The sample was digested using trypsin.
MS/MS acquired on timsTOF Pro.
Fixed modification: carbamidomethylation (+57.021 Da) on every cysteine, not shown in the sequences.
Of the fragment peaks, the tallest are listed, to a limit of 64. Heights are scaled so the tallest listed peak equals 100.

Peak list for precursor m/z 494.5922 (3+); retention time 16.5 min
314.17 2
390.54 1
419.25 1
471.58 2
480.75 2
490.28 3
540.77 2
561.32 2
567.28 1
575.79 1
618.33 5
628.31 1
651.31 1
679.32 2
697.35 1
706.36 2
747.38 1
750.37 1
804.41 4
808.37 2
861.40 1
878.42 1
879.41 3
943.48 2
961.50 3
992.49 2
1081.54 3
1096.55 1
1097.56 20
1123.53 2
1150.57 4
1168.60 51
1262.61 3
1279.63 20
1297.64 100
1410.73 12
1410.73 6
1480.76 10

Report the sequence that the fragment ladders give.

At charge 3+, a precursor m/z of 494.5922 gives a neutral mass of 1480.755 Da.

y ladder from the C-terminus, baseline water + proton = 19.018:
y ion 419.25: +400.23 = a gap, left open
y ion 490.28: +71.03 = A
y ion 561.32: +71.04 = A
y ion 618.33: +57.01 = G
y ion 747.38: +129.05 = E
y ion 804.41: +57.03 = G
y ion 1097.56: +293.15 = tentatively H + R, order unknown
y ion 1168.60: +71.04 = A
y ion 1297.64: +129.04 = E
y ion 1410.73: +113.09 = L/I
Subtract the last y ion from the whole peptide (MH+): 71.03 = A

b ladder, starting at 1.007 for a proton, read from the N-terminus:
b ion 314.17: +313.16 = a gap, left open
b ion 992.49: +678.32 = a gap, left open

Together the steps give ALEA(293.15 Da)GEGAA(400.23 Da), with each open stretch written as its mass. I and L are not distinguished.

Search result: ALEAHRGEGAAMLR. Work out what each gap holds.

293.15 = HR (calculated 293.160)
400.23 = MLR (calculated 400.226)
The whole peptide comes to 1480.757 Da, against 1480.755 measured.

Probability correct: 99%
Marked peaks: 1297.64 = y12; 1168.60 = y11; 1097.56 = y10; 1279.63 = y12-H2O; 1410.73 = y13; 618.33 = y6; 804.41 = y8; 1150.57 = y11-H2O; 490.28 = y4; 540.77 = y10-NH3++; 480.75 = y9++; 943.48 = y9-NH3; 992.49 = b10; 561.32 = y5; 314.17 = b3; 575.79 = y11-H2O++; 419.25 = y3; 747.38 = y7; 697.35 = y13-NH3++